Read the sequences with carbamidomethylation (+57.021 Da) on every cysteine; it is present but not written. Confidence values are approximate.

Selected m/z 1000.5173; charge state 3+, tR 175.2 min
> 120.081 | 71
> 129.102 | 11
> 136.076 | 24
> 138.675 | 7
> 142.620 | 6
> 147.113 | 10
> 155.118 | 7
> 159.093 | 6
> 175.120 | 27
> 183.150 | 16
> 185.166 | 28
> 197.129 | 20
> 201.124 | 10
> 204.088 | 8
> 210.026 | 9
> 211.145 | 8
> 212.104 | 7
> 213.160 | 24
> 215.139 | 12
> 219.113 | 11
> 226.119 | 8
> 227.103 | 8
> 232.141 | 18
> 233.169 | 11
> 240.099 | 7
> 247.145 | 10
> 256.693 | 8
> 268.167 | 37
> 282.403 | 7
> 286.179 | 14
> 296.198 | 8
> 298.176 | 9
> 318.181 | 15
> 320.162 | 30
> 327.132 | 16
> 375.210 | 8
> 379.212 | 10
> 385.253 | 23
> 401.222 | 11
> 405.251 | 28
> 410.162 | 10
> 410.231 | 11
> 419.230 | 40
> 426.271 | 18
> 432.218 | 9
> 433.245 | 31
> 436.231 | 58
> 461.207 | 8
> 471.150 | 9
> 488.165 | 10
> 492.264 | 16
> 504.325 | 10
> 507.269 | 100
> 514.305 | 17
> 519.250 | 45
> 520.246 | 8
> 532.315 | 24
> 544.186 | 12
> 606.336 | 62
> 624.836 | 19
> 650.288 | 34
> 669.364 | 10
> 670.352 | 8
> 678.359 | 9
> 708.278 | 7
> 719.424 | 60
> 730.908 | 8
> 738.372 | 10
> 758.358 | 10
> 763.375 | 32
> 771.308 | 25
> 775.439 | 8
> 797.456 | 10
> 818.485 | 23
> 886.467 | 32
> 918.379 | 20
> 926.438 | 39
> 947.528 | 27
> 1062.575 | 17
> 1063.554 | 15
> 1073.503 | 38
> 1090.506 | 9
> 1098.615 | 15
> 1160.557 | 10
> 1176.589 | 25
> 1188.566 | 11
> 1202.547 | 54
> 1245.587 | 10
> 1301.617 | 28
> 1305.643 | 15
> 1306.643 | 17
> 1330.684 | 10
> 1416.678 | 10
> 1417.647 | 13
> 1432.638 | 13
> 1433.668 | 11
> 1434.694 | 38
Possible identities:
1. LVPSLKPYAEPLTSAMVEFYLMSQER: 0.99
Explained intensity: 30%; Bonds covered: 13 of 25; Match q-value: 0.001; Protein match: Dynein heavy chain, cytoplasmic (DPMN_093307, A0A9D4R1R3); Residues: 2752-2777; Measured neutral mass: 2998.530 Da; Order not shown by the fragments: L1-V2, P3-L5, K6-E10, P11-A15, Q24-E25
Interpreted peaks:
Imm-F	120.081
Imm-Y	136.076
y1	175.120
a2	185.166
b2	213.160
internal PSL	298.176
internal PSLK	426.271
y3	432.218
y4	519.250
y5	650.288
y6	763.375
b15-18(2+)	775.439
y7	926.438
y8	1073.503
b10	1098.615
y9	1202.547
y21(2+)	1245.587
y10	1301.617
y11	1432.638
y25-18(2+)	1434.694
Probably mixed in: ITAFVPNDGCLNFIEENDEVLVAGFGR [z=3] - b2 215.139, y2 232.141, b4 433.245, y4 436.231, y5 507.269, b5 532.315, y6 606.336, y8 818.485, y9 947.528, y11 1176.589, b11 1188.566, y12 1305.643

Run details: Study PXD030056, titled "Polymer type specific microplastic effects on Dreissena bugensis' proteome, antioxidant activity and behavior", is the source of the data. Sample source (organism): Dreissena rostriformis bugensis. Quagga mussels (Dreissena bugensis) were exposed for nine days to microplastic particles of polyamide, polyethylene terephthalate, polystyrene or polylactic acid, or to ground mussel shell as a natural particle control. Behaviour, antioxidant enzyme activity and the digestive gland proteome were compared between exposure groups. The sample was digested using trypsin. Source instrument: Q Exactive HF-X.